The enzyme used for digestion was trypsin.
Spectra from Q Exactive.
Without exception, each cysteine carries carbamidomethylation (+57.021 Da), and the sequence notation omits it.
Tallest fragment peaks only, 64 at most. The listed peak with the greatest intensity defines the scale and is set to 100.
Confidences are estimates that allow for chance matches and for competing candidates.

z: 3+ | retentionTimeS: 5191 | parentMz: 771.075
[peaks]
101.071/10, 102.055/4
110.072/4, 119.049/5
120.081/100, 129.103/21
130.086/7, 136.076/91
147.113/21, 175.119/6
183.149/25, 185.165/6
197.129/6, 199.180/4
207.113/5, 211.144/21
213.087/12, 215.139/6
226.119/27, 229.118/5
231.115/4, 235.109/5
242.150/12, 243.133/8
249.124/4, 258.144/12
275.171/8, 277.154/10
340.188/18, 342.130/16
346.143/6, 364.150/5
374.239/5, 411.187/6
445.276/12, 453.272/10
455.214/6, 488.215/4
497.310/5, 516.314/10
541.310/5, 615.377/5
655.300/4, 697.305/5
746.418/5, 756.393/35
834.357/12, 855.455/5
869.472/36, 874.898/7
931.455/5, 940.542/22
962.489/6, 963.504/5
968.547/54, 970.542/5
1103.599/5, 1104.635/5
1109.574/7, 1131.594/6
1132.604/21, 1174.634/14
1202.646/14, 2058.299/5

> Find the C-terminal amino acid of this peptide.
The residue is lysine (K).

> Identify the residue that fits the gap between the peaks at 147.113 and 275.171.
A residue mass of 128.059, that of glutamine (Q), matches the observed gap of 128.058.

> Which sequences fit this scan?
1) IIERDEIVYAFTDMVAAVQK (confidence 99%)

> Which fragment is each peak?
147.11,y1
275.17,y2
374.24,y3
445.28,y4
516.31,y5
615.38,y6
746.42,y7
962.49,y9
1109.57,y10
756.39,b6
869.47,b7
968.55,b8
1131.59,b9
1202.65,b10
129.10,y1-H2O
130.09,y1-NH3
258.14,y2-NH3
199.18,a2
940.54,a8
207.11,internal YA-CO
215.14,internal IE-CO
231.12,internal MV
235.11,internal YA
242.15,internal VAA
243.13,internal IE
249.12,internal FT
346.14,internal DMV
364.15,internal FTD
101.07,immonium Q
102.06,immonium E
120.08,immonium F
136.08,immonium Y

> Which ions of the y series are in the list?
y1, y2, y3, y4, y5, y6, y7, y9 and y10.